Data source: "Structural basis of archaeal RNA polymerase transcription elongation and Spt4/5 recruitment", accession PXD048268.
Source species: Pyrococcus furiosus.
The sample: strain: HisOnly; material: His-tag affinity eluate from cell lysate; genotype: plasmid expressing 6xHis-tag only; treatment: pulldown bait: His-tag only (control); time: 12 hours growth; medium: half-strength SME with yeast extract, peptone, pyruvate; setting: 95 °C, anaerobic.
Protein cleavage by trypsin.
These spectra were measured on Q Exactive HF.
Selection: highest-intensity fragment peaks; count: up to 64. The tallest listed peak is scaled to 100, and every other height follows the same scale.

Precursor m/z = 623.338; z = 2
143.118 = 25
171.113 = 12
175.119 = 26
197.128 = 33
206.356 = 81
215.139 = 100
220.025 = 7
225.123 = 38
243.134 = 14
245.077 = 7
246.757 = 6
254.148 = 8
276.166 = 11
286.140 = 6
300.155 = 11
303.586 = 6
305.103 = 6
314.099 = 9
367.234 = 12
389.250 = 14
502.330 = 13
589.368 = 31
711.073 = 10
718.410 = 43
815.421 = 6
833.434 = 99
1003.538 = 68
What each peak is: y1 at 175.119 | y2 at 276.166 | y3 at 389.250 | y4 at 502.330 | y5 at 589.368 | y6 at 718.410 | y7 at 833.434 | y9 at 1003.538 | b2 at 243.134 | b3 at 300.155 | y7-H2O at 815.421 | b2-H2O at 225.123 | a2 at 215.139 | internal LG-CO at 143.118 | internal LG at 171.113 | internal DE at 245.077 | internal GLD at 286.140
Top candidate: ELGLDESILTR
Certainty: secure, 99%
PTMs: none
Intensity explained: 75%
Cleavages seen: 9 of 10
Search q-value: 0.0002
Species: Pyrococcus furiosus
Residues whose order the peaks leave open: E1-L2